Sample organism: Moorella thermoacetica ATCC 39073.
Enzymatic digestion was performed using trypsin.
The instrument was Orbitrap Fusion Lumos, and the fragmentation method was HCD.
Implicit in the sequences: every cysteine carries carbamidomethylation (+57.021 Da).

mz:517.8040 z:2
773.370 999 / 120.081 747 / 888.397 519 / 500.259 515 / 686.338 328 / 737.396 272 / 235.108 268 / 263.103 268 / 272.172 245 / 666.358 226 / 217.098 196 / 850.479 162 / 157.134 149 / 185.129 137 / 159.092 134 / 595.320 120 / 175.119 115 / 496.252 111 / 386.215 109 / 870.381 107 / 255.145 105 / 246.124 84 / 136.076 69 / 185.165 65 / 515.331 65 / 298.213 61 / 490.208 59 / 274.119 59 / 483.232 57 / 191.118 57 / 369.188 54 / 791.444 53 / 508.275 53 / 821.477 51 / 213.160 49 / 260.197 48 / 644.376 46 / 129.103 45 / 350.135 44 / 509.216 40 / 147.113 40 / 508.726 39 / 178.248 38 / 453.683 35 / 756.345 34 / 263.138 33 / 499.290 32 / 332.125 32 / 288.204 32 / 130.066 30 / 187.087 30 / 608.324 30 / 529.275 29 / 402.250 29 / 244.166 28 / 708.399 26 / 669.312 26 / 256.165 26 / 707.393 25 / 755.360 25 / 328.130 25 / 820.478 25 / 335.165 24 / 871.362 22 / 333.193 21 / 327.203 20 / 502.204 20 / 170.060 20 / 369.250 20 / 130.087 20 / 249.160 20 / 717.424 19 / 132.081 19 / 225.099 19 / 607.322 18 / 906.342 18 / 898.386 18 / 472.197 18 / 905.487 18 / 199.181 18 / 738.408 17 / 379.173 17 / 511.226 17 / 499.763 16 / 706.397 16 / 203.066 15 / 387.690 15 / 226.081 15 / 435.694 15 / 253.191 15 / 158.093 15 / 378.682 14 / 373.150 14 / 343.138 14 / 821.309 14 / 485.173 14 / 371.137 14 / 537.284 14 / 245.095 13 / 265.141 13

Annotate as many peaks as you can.
136.076: Y immonium, 157.134: a2, 158.093: y1-NH3, 175.119: y1, 185.129: b2, 298.213: b3, 333.193: y3, 369.250: b4, 496.252: y4, 595.320: y5, 666.358: y6, 737.396: y7, 850.479: y8

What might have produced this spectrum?
ALLAAVYTGR (0.99)